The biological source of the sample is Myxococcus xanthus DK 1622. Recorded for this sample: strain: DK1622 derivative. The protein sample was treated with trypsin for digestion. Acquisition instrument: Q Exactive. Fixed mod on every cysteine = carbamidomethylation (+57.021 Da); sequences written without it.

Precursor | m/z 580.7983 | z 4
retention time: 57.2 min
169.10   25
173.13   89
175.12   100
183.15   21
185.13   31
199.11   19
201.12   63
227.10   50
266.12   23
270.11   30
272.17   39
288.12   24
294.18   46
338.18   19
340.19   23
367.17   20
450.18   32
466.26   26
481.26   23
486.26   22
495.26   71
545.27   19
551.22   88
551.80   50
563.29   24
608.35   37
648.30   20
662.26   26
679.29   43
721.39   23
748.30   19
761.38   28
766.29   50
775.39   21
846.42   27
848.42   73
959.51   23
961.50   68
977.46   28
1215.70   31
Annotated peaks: 175.12 (y1), 450.18 (y3), 551.22 (y4), 679.29 (y5), 266.12 (b3), 367.17 (b4), 495.26 (b10²⁺), 551.80 (b11²⁺), 1215.70 (b12), 608.35 (b12²⁺), 721.39 (b14²⁺), 481.26 (b14³⁺), 662.26 (y5-NH3), 748.30 (y6-H2O), 486.26 (b10-H2O²⁺), 173.13 (internal TV-CO), 199.11 (internal PE-CO), 201.12 (internal TV), 227.10 (internal PE), 338.18 (internal HTV), 340.19 (internal LPE)
Assignment: GAHTVLVSSHILPEISQTCDR (prob. 0.99)
Modifications: only the fixed ones | Calculated mass: 2319.1641 Da | Precursor mass error: -0.0 ppm | Share of listed intensity explained: 58% | Bond coverage: 10 of 20 | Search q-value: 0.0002 | Species: Myxococcus xanthus | Neutral mass: 2319.164 Da | Order not shown by the fragments: G1-H3, V5-H10, P13-E14, I15-S16, C19-D20